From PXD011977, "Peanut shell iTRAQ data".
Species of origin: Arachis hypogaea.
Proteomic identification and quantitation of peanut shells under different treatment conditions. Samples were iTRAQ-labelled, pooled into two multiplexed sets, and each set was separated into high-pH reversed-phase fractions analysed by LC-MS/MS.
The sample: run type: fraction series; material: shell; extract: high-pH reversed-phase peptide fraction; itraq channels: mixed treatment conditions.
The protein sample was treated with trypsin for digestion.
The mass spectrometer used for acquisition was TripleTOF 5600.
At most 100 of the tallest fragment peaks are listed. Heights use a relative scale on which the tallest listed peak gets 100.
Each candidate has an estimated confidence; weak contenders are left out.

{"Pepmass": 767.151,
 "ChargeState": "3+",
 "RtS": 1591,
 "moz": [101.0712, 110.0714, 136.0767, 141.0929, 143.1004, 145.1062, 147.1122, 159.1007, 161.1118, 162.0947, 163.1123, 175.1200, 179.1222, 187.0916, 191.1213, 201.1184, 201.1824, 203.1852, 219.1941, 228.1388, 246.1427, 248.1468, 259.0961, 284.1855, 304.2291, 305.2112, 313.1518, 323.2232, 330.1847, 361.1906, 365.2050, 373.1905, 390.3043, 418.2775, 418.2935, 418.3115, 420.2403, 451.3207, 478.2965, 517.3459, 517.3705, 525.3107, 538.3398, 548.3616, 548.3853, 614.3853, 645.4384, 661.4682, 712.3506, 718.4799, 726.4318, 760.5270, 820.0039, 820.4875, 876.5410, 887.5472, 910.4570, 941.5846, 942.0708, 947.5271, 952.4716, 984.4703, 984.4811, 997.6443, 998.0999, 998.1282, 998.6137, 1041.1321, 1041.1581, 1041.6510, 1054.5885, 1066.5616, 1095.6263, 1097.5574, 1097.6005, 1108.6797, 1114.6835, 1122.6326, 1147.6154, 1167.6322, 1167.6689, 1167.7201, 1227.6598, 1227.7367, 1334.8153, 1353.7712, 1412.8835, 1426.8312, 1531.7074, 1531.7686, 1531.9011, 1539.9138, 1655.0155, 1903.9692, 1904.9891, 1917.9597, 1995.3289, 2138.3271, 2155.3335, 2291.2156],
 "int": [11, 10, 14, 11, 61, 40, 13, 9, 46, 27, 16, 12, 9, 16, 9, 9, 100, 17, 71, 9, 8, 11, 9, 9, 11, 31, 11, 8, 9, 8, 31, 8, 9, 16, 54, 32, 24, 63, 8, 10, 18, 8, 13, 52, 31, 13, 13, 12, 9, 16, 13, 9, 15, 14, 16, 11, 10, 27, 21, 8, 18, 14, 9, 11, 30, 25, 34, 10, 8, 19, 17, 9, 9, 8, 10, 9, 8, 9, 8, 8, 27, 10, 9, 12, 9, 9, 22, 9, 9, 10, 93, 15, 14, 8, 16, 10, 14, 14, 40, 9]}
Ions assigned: y1 451.3207; y2 548.3616; y3 661.4682; y4 760.5270; y10 1412.8835; y12 1655.0155; y14++ 941.5846; b1 418.2935; b2 517.3705; b5 887.5472; b7 1114.6835; b10 1426.8312; b11 1539.9138; b12++ 820.0039; b13++ 876.5410; y8-H2O 1167.7201; a1 390.3043; Q immonium 101.0712; whole tag 305.2112
Candidate: (+304.21)-IVQIEARPNTLVLPK(+304.21), confident, 99%
Formula: C91[13C]14H183N27[15N]2O27 | Calculated monoisotopic mass: 2298.4249 Da | Explained intensity: 22% | Cleavages seen: 10 of 14 | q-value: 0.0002 | Neutral mass: 2298.431 Da